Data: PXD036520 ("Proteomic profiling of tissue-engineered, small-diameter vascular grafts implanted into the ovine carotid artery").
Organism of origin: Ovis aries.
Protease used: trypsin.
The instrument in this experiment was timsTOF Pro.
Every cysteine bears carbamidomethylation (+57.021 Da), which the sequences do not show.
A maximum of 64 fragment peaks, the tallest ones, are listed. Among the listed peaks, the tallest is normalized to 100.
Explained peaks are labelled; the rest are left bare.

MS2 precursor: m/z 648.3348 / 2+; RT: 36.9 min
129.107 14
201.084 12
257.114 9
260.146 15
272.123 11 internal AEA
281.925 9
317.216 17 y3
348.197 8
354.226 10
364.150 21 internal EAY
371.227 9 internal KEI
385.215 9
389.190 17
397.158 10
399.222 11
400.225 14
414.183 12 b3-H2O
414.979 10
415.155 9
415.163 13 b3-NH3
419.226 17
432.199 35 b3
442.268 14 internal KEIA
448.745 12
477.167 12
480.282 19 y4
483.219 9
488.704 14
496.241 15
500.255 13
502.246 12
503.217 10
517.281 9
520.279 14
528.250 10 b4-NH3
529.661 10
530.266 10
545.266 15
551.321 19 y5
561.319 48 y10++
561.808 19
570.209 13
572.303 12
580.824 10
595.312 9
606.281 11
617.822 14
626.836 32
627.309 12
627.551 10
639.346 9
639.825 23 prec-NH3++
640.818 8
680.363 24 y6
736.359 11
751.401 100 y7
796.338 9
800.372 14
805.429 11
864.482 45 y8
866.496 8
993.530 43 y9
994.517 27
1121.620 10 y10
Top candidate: [Carbamyl]-MKEIAEAYLGK (highly likely, 90%)
Modified residues: carbamylation on the N-terminus; Calculated mass: 1294.6591 Da; Precursor mass error: -3.1 ppm; Share of listed intensity explained: 45%; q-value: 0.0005; Order not shown by the fragments: L9-K11